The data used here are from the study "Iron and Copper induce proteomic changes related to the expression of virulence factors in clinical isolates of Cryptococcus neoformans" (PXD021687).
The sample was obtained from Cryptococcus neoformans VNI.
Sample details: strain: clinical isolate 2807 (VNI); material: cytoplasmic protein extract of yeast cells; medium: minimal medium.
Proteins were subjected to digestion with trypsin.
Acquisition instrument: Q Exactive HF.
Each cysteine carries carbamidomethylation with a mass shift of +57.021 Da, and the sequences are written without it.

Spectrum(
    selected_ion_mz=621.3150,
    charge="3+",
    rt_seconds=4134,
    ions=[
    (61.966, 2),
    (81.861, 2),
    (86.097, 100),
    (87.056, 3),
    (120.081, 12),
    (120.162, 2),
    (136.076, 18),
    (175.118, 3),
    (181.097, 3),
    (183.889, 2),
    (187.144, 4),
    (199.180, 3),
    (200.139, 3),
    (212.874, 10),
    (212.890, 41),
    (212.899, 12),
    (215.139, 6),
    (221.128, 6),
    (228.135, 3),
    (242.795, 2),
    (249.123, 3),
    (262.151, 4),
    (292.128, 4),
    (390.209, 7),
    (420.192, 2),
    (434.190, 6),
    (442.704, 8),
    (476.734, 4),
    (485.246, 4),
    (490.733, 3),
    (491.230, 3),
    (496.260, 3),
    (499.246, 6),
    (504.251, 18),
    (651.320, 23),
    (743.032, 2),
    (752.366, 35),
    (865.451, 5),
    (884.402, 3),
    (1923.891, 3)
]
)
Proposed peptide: YQNHNINILTFNQSR
Confidence: almost certain, 99%
Modified residues: none
Molecular formula: C81H124N26O25
Calculated mass: 1860.9231 Da
Matched intensity: 74%
Bonds covered: 9 of 14
Precursor neutral mass: 1860.923 Da
Identified fragments: 175.118 is y1 | 262.151 is y2 | 390.209 is y3 | 504.251 is y4 | 651.320 is y5 | 752.366 is y6 | 865.451 is y7 | 292.128 is b2 | 884.402 is b7 | 442.704 is b7++ | 499.246 is b8++ | 434.190 is b7-NH3++ | 490.733 is b8-NH3++ | 187.144 is internal LT-CO | 200.139 is internal NI-CO | 215.139 is internal LT | 221.128 is internal TF-CO | 228.135 is internal NI | 249.123 is internal TF | 86.097 is immonium L/I | 87.056 is immonium N | 120.081 is immonium F | 136.076 is immonium Y | 491.230 is b8-NH3++ iso1